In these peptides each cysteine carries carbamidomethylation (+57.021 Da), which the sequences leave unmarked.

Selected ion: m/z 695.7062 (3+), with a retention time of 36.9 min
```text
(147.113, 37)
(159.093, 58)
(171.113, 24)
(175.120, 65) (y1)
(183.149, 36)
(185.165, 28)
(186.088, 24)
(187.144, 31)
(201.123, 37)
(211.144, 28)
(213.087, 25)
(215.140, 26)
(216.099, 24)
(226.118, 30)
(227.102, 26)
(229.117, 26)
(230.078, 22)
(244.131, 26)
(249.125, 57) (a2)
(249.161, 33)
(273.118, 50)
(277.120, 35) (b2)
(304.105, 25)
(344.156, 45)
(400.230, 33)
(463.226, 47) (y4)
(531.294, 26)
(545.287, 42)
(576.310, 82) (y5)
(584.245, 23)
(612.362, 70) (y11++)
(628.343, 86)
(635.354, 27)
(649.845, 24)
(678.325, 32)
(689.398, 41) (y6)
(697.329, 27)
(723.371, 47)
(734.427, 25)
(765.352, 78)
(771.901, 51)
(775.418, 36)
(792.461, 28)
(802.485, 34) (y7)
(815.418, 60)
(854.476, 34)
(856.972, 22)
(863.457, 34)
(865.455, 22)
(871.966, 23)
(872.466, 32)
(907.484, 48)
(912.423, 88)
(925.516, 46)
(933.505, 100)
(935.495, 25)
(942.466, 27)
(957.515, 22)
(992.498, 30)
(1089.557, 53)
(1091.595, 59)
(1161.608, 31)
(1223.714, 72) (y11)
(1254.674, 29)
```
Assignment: FEDNLDKPPVQLLISSNR
Estimated confidence: 90%
Modifications: none; Chemical formula: C92H149N25O30; Monoisotopic mass: 2084.0902 Da; Backbone bonds with an ion: 7 of 17; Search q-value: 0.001; Precursor neutral mass: 2084.097 Da; Order not fixed by the main ion series: F1-E2, D3-K7, P8-Q11, S15-N17

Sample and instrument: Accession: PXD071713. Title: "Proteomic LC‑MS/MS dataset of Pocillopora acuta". Sample origin: Pocillopora acuta. Sample details: material: whole larvae (pool of 10); time: stage 4 settler. The proteins underwent trypsin digestion. Recorded with HCD fragmentation (instrument: Q Exactive HF).